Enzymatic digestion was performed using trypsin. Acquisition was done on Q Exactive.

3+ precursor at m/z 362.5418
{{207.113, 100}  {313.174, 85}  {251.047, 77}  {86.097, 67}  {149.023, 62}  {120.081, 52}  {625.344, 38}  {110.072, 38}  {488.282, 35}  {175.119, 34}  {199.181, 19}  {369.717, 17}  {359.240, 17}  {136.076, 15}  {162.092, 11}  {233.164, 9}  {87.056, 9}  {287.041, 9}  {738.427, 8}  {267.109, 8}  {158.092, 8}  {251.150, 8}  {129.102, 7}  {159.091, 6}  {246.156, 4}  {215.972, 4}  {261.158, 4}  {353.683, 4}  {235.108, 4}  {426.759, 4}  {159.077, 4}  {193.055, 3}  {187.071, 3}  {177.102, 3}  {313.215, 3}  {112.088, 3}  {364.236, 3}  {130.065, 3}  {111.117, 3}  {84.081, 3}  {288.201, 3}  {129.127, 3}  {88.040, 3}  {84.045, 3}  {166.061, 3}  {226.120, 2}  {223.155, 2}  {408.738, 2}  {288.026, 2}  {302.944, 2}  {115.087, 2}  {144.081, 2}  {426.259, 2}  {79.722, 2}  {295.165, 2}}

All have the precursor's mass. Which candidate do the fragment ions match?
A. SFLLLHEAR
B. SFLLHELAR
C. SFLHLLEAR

B = SFLLHELAR. Matches (b and y ions) = 8 for A, 10 for B and 7 for C.

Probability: 99%
Annotation: immonium E-H2O = 84.045, immonium L/I = 86.097, immonium H = 110.072, immonium R-NH3 = 112.088, immonium F = 120.081, y1-NH3 = 158.092, y1 = 175.119, a2 = 207.113, int(LH-CO) = 223.155, int(FL-CO) = 233.164, b2 = 235.108, y2 = 246.156, int(LH) = 251.150, int(FL) = 261.158, int(HE) = 267.109, y5²⁺ = 313.174, y3 = 359.240, int(LLH) = 364.236, y6²⁺ = 369.717, y7²⁺ = 426.259, y4 = 488.282, y5 = 625.344, y6 = 738.427